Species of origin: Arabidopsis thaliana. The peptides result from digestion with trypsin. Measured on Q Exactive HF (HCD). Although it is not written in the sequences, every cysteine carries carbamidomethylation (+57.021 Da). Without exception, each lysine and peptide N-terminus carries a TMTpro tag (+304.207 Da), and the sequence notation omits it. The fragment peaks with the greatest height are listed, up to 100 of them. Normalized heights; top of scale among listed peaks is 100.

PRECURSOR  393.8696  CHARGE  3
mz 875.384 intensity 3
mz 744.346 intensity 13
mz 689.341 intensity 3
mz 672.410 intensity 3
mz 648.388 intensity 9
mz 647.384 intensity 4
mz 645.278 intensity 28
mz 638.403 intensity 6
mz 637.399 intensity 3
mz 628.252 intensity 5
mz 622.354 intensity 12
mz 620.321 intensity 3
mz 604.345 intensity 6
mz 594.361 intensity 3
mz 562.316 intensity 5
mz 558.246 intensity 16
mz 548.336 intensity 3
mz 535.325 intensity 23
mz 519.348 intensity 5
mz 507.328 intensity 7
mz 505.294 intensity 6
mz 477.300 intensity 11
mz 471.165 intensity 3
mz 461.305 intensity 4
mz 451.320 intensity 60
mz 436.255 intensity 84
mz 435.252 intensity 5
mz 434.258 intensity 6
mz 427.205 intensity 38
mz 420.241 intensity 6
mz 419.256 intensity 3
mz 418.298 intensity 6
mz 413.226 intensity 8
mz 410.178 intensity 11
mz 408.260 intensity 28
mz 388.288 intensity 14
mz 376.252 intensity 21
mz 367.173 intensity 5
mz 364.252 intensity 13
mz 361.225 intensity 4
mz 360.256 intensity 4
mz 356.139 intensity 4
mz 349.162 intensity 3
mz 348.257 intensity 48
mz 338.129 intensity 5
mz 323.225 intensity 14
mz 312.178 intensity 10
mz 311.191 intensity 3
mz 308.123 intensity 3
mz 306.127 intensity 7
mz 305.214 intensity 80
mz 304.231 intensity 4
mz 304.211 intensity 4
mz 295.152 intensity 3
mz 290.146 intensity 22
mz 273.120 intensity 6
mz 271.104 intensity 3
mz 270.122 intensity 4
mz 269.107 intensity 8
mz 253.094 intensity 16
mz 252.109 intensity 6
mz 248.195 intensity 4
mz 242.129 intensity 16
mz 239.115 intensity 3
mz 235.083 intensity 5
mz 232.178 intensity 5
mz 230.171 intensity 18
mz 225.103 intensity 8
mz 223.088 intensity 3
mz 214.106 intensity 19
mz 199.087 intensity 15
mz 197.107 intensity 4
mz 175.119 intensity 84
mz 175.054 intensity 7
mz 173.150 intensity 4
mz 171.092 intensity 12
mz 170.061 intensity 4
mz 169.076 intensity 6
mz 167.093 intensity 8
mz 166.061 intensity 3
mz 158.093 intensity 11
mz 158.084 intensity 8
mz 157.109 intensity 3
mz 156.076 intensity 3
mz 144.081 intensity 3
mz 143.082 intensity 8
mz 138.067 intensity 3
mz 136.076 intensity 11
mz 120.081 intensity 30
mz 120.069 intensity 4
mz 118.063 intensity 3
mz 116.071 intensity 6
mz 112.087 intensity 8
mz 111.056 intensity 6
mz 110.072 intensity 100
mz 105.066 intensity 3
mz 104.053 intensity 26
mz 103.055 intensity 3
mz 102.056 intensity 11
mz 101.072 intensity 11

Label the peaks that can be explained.
104.053 Imm-M | 110.072 Imm-H | 112.087 Imm-R-NH3 | 157.109 y1-H2O | 158.093 y1-NH3 | 175.119 y1 | 214.106 y3^2+ | 253.094 int. HD | 269.107 int. MH | 273.120 y2-NH3 | 290.146 y2 | 305.214 whole tag | 338.129 int. SMH-H2O | 356.139 int. SMH | 408.260 a1 | 410.178 y3-NH3 | 427.205 y3 | 436.255 b1 | 471.165 int. SMHD | 507.328 a2 | 535.325 b2 | 558.246 y4 | 594.361 a3 | 604.345 b3-H2O | 622.354 b3 | 628.252 y5-NH3 | 645.278 y5 | 744.346 y6

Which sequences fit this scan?
MVSMHDR [99%]

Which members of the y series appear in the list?
y1, y2, y3, y4, y5 and y6.

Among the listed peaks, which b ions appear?
b1, b2 and b3.